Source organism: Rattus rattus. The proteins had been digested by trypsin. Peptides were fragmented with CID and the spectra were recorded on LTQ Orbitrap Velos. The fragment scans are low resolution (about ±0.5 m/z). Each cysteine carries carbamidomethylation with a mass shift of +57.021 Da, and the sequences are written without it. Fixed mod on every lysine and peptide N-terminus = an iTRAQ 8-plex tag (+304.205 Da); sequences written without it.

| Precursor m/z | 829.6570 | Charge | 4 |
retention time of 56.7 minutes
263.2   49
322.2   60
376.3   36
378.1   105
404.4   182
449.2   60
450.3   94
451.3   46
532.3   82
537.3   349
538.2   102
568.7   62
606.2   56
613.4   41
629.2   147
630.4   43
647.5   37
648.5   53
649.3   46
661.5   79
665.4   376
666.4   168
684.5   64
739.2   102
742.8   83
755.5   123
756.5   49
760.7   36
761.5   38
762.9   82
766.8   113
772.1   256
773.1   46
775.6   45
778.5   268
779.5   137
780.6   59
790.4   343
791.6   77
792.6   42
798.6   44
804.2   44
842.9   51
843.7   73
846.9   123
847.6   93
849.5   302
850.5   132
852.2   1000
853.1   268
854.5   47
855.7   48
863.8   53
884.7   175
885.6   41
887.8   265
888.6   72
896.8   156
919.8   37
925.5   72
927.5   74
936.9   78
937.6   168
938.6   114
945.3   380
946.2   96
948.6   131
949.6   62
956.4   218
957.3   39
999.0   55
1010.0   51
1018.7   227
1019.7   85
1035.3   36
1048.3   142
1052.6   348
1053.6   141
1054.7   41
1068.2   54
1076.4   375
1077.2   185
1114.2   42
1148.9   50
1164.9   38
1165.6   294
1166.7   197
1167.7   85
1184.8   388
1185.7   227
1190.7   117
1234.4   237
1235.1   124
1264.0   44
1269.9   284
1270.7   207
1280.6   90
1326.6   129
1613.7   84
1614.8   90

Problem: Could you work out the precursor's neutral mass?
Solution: By the relation M = (m/z − 1.00728) × 4, M is 3314.599 Da.

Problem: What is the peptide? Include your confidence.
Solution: VQEEFDIDM(ox)DAPETERAAVAIQSQFR (confident, 99%)

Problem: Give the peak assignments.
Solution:
  322.2 y2+
  450.3 y3+
  537.3 y4+
  665.4 y5+
  778.5 y6+
  849.5 y7+
  948.6 y8+
  739.2 y13++
  852.2 y15++
  887.8 y16++
  945.3 y17++
  1018.7 y18++
  1076.4 y19++
  755.5 y20+++
  404.4 b1+
  532.3 b2+
  661.5 b3+
  790.4 b4+
  937.6 b5+
  1052.6 b6+
  1165.6 b7+
  1280.6 b8+
  772.1 b10++
  1613.7 b11+
  1184.8 b18++
  1234.4 b19++
  1269.9 b20++
  1326.6 b21++
  761.5 y6-NH3+
  376.3 a1+
  538.2 y4+ isotope
  666.4 y5+ isotope
  779.5 y6+ isotope
  791.6 b4+ isotope
  850.5 y7+ isotope
  938.6 b5+ isotope
  949.6 y8+ isotope
  1053.6 b6+ isotope
  1166.7 b7+ isotope
  1614.8 b11+ isotope